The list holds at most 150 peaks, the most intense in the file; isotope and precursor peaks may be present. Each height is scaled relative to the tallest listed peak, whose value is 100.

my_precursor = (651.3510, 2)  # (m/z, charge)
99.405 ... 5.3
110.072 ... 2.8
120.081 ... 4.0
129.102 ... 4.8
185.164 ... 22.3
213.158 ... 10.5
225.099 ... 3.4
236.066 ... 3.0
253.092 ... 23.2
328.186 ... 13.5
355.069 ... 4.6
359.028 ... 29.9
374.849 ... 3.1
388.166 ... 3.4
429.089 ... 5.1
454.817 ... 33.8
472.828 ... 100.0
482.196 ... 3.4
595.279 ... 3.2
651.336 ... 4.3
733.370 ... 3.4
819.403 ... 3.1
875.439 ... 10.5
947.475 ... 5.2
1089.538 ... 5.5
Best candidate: LVDVAAEQTVEK - 0.90
Molecular formula: C56H96N14O21
Calculated monoisotopic mass: 1300.6874 Da
Share of listed intensity explained: 23%
Measured neutral mass: 1300.687 Da
Order not shown by the fragments: L1-V2, E7-K12
Annotation:
733.37,y_6
875.44,y_8 +AA
1089.54,y_10 +DV
213.16,b_2 +LV
328.19,b_3 +D
129.10,y_1-H2O
185.16,a_2

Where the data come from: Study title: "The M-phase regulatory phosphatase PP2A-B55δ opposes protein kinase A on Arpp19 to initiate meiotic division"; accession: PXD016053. Origin (species): Xenopus laevis. Digested with trypsin. Mass spectrometer: Q Exactive Plus.